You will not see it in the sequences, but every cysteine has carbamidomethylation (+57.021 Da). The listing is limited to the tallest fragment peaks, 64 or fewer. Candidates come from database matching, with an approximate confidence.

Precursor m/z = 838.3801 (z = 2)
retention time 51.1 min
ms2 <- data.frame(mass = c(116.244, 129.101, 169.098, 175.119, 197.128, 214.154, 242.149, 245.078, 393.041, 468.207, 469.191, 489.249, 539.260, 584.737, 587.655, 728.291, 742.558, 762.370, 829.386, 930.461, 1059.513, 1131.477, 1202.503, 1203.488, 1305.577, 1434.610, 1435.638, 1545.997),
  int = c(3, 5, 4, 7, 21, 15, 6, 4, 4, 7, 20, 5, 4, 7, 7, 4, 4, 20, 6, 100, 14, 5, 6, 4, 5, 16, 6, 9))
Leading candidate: QIEDMEPAPSSSSAAR
Confidence: 90%
Runners-up: -
Formula: C67H110N20O28S
Calculated monoisotopic mass: 1674.7519 Da
Precursor error: -3.7 ppm
Cleavages seen: 5 of 15
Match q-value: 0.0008
Protein match: WD repeat-containing protein 70 (Wdr70, Q3TWF6)
Protein's organism: Mus musculus
Measured neutral mass: 1674.746 Da
Peak identities: y10 (930.461) | y8 (762.370) | b4-NH3 (469.191) | y14 (1434.610) | a2 (214.154) | y1 (175.119) | b4-H2O (468.207) | b2 (242.149) | y13 (1305.577) | b6-H2O (728.291) | internal-ED (245.078) | internal-PA (169.098)

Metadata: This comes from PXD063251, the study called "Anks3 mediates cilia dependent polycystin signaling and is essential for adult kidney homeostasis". The sample comes from Mus musculus. Sample details: strain: Pkd1 flox/flox; Pax8rtTA; TetOCre; material: primary kidney cell culture; extract: anti-Anks3 immunoprecipitate, 75 kDa gel band. Proteins were subjected to digestion with trypsin. MS instrument: Q Exactive Plus.